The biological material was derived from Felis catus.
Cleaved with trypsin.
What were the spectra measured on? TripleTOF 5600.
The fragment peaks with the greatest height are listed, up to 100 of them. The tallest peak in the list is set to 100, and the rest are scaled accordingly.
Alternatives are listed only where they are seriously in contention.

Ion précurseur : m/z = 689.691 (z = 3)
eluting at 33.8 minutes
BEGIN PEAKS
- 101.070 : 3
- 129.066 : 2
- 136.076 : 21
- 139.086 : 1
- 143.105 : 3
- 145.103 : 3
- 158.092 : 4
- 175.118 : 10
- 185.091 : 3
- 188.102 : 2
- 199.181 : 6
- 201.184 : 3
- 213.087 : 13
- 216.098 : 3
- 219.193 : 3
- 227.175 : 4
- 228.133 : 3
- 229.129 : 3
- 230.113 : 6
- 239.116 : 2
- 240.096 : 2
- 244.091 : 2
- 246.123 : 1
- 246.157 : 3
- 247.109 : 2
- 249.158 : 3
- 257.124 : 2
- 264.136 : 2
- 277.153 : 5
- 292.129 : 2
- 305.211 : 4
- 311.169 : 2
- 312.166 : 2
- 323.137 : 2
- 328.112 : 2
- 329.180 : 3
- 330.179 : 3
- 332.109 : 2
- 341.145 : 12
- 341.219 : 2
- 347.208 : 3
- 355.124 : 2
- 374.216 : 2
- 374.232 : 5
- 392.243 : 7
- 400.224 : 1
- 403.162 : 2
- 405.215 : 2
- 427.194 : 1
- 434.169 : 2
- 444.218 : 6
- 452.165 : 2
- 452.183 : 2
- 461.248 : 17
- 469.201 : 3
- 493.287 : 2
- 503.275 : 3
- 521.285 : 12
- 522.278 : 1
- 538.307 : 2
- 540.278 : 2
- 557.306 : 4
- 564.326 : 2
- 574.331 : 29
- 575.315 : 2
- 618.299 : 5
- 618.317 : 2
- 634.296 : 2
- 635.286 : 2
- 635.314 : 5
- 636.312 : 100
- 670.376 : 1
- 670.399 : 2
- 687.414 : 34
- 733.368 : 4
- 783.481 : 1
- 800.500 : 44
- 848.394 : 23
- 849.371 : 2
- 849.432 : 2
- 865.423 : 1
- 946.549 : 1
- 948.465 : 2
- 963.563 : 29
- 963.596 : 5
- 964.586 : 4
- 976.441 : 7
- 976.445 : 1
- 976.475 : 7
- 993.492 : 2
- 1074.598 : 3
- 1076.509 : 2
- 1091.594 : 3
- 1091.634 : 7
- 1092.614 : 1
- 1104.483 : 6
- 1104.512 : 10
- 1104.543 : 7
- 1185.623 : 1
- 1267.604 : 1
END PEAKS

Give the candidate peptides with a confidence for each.
(+304.21)-SEDPDQQYLILNTAR
Match probability: 0.99

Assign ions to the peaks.
175.118 is y1; 246.157 is y2; 347.208 is y3; 461.248 is y4; 574.331 is y5; 687.414 is y6; 800.500 is y7; 963.563 is y8; 1091.634 is y9; 392.243 is b1; 521.285 is b2; 636.312 is b3; 733.368 is b4; 848.394 is b5; 976.445 is b6; 1104.512 is b7; 158.092 is y1-NH3; 229.129 is y2-NH3; 330.179 is y3-NH3; 444.218 is y4-NH3; 557.306 is y5-NH3; 783.481 is y7-NH3; 1074.598 is y9-NH3; 503.275 is b2-H2O; 618.299 is b3-H2O; 493.287 is a2; 1076.509 is a7; 185.091 is int(DP-CO); 188.102 is int(NT-CO); 199.181 is int(LI-CO); 213.087 is int(DP); 216.098 is int(NT); 227.175 is int(LI); 228.133 is int(LN); 244.091 is int(DQ); 249.158 is int(YL-CO); 257.124 is int(QQ); 264.136 is int(QY-CO); 277.153 is int(YL); 292.129 is int(QY); 311.169 is int(LNT-H2O); 328.112 is int(DPD); 329.180 is int(LNT); 341.145 is int(PDQ); 341.219 is int(ILN); 405.215 is int(QYL); 469.201 is int(PDQQ); 101.070 is imm(Q); 136.076 is imm(Y); 305.211 is intact tag